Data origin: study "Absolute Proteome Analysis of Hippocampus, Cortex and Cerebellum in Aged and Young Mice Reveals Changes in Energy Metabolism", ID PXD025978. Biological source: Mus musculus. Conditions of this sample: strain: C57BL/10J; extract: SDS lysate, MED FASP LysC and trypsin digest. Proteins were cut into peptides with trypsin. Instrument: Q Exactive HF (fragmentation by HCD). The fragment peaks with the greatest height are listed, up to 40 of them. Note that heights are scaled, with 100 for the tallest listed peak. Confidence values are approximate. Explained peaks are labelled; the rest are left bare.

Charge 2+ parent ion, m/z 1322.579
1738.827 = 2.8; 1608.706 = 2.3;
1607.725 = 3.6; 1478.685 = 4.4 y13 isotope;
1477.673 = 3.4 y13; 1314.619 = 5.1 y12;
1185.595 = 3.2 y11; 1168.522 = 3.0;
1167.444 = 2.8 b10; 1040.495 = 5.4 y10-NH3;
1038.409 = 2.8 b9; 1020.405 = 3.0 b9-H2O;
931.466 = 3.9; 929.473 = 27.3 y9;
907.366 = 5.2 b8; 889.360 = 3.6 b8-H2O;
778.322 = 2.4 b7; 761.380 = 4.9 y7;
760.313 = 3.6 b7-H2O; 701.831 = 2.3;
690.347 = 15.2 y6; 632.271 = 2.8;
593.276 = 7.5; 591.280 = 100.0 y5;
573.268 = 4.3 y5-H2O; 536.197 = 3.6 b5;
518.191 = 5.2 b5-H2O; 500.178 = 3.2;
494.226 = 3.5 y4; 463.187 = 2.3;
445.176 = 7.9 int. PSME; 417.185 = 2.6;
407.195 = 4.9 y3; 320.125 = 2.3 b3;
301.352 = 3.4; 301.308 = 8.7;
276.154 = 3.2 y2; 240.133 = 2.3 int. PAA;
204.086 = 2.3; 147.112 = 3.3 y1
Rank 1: SMTSELEEMEYEQQPAAVPSMEK
Estimated confidence: very strong, 99%
Modified residues: none
Formula: C110H174N26O43S3
Bonds covered: 16 of 22
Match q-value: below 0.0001
Protein match: SH3 and multiple ankyrin repeat domains protein 1 (Shank1, D3YZU4)
Organism: Mus musculus